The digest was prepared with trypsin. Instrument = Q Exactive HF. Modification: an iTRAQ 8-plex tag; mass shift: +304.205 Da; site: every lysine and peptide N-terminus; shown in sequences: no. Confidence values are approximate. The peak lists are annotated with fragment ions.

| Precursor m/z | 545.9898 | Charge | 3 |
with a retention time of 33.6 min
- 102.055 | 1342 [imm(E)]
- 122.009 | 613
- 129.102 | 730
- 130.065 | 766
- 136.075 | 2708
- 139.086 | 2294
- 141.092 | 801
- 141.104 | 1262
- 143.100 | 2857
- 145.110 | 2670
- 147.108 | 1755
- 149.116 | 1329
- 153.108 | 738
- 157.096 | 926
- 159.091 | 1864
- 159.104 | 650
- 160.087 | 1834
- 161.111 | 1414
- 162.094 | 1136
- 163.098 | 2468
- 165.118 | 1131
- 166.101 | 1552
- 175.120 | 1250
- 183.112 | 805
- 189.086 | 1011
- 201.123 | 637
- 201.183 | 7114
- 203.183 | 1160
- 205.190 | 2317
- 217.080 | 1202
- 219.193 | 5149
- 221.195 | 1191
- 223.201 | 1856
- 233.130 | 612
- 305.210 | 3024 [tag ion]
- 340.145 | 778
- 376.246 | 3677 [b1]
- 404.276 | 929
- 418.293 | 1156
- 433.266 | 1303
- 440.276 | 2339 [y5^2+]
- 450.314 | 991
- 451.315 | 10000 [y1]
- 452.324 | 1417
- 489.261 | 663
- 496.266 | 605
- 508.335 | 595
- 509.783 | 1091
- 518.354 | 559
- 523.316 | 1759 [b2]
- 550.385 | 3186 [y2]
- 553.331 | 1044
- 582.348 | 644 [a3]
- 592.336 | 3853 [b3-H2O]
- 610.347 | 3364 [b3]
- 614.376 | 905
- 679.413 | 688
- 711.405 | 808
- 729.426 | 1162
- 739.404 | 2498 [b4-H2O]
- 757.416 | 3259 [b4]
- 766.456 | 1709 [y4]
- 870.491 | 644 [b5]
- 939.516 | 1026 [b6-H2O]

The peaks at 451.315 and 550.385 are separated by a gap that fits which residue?
That is a gap of 99.070, so it matches valine (V) (residue mass 99.068).

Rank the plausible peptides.
AFSFLSEVK
Confidence: very high, 99%

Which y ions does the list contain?
y1, y2, y4 and y5.